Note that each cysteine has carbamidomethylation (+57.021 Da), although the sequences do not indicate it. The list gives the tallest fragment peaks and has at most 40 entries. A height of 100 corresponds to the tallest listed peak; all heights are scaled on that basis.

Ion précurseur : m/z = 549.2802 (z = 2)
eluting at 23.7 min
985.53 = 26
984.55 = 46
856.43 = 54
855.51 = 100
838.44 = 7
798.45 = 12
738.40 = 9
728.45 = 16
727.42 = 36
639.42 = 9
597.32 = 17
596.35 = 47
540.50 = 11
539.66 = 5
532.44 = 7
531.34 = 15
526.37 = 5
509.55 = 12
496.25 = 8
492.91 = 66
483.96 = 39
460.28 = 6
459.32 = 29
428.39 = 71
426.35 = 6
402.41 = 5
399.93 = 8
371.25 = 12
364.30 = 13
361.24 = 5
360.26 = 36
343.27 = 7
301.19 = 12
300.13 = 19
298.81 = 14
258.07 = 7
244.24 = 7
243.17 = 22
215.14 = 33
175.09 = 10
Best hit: IEGAMHVGQR, probability 99%
Calculated mass: 1096.5448 Da
Cleavages seen: 8 of 9
Cleavage: one end was not made by the enzyme
Annotated peaks:
ion	m/z
y1	175.09
y3	360.26
y4	459.32
y5	596.35
y5^2	298.81
y6	727.42
y6^2	364.30
y7	798.45
y7^2	399.93
y8	855.51
y8^2	428.39
y9	984.55
y9^2	492.91
b2	243.17
b3	300.13
b4	371.25
b6	639.42
b7	738.40
y8-17	838.44
y9-18^2	483.96
a2	215.14
prec-18^2	540.50
y3 iso1	361.24
y4 iso1	460.28
y5 iso1	597.32
y6 iso1	728.45
y8 iso1	856.43
y9 iso1	985.53

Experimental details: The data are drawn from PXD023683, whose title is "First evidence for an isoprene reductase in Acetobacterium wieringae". Sample conditions: organism: enrichment culture (Acetobacterium wieringae and Comamonas sp.); material: cells; medium: H2/bicarbonate minimal medium; treatment: isoprene; time: 10 days. The proteins were cleaved with trypsin. Instrument: Orbitrap Fusion Lumos (fragmentation by HCD). Fragment m/z values are accurate only to about 0.5.